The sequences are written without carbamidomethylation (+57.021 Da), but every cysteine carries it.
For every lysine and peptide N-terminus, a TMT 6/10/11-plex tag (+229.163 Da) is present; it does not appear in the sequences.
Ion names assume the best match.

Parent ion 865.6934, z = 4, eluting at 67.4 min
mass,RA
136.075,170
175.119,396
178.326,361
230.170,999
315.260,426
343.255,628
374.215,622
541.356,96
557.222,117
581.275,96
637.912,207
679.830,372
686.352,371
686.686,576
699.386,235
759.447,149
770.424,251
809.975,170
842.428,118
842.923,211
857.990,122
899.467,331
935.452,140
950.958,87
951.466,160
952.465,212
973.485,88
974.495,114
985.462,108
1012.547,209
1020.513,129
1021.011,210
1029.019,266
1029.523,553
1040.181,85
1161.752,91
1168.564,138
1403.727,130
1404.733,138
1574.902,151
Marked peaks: Imm-Y (136.08) | y1 (175.12) | whole tag (230.17) | a1 (315.26) | b1 (343.26) | y3 (374.22) | b3 (541.36) | int(PTNDE) (557.22) | y11++ (679.83) | y15+++ (686.35) | y15+++ M+1 (686.69) | int(DPEK) (699.39) | b5 (770.42) | b6 (899.47) | y8 (973.49) | b7 (1012.55) | y15-NH3++ (1020.51) | y15-NH3++ M+1 (1021.01) | y15++ (1029.02) | b22+++ (1029.52) | b10 (1403.73) | b10 M+1 (1404.73)
Candidates, best first:
1. IPTNDELLYDPEKDNRDQAWVDAQR (strong)
PTMs: only the fixed ones; Elemental formula: C145[13C]8H237N39[15N]2O50; Theoretical neutral mass: 3458.7472 Da; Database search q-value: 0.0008; From protein: E2F-associated phosphoprotein (EAPP, Q56P03); Protein positions: 131-155; Neutral mass: 3458.744 Da; Order not fixed by the main ion series: P2-T3, N4-D5, L8-D10, P11-D14, N15-D17, Q18-D22, A23-Q24

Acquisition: Sample species: Homo sapiens. Experimental condition: material: cultured cells. Proteins were cut into peptides with trypsin. Which instrument and fragmentation? Orbitrap Fusion Lumos and HCD.